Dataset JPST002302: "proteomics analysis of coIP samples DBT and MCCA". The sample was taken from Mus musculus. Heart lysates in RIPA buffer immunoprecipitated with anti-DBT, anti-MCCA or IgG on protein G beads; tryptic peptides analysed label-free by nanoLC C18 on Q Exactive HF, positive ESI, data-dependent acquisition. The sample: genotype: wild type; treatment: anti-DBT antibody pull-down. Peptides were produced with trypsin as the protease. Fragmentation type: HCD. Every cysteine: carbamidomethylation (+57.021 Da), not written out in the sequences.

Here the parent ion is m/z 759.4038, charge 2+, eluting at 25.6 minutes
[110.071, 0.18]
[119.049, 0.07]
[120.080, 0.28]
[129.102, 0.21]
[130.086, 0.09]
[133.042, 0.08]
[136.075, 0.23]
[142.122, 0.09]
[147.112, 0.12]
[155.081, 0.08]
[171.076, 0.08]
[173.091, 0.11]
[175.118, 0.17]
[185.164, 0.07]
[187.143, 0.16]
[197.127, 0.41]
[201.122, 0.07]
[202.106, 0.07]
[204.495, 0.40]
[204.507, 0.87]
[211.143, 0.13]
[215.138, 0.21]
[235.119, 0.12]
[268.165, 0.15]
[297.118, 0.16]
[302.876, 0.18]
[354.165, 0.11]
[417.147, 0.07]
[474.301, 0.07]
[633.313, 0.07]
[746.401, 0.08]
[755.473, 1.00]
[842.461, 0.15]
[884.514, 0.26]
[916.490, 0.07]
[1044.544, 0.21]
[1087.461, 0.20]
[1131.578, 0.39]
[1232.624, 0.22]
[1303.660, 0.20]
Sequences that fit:
1. LTATSCEPLASVLR (0.99)
Calculated monoisotopic mass: 1516.7919 Da | Error: +0.7 ppm | Intensity explained: 49% | Specificity: one end was not made by the enzyme | Order taken from the database: L1-T2, P8-A10, S11-L13
Fragment assignments: immonium C(cam) (133.042); internal-TA-H2O (155.081); internal-TA (173.091); y1 (175.118); a2 (187.143); b2-H2O (197.127); internal-PL (211.143); b2 (215.138); b3-H2O (268.165); y4 (474.301); y7 (755.473); y8 (884.514); y9 (1044.544); y10 (1131.578); y11 (1232.624); y12 (1303.660)